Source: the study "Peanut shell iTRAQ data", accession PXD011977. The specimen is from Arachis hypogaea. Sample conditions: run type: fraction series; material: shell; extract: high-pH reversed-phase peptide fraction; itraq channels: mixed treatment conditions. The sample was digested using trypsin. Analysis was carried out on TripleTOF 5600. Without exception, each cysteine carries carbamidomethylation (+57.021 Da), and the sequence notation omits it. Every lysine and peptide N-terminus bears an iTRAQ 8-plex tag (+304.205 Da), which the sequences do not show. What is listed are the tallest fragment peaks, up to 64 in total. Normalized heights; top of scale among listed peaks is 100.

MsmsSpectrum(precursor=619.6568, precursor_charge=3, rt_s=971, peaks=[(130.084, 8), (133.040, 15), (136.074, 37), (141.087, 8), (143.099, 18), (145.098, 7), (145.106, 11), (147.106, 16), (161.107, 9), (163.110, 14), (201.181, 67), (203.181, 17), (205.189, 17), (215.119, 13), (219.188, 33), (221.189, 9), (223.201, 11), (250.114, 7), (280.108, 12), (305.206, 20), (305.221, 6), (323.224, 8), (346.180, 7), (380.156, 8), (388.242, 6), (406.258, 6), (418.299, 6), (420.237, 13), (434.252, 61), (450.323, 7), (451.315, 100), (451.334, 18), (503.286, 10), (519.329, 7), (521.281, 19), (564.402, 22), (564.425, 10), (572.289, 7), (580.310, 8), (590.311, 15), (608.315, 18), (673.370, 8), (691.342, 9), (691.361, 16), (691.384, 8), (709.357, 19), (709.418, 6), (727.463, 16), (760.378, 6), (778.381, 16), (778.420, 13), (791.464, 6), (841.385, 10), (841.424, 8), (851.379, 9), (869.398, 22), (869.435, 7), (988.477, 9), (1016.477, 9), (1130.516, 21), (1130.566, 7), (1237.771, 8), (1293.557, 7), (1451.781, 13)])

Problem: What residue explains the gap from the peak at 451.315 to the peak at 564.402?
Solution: Peak-to-peak difference 113.087; matches leucine or isoleucine (L/I), residue mass 113.084.

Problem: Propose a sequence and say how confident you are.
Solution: ESSTCFNYIK
How sure: 99%

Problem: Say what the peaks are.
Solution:
ion	m/z
y1	451.315
y2	564.402
y3	727.463
b1	434.252
b2	521.281
b3	608.315
b4	709.357
b5	869.398
b6	1016.477
b7	1130.516
b8	1293.557
b2-H2O	503.286
b3-H2O	590.311
b4-H2O	691.361
b5-H2O	851.379
a1	406.258
a3	580.310
Y immonium	136.074

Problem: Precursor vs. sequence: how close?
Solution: m/z calculated: 619.6606. Resulting error: -6.1 ppm.

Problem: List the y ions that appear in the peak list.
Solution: y1, y2 and y3.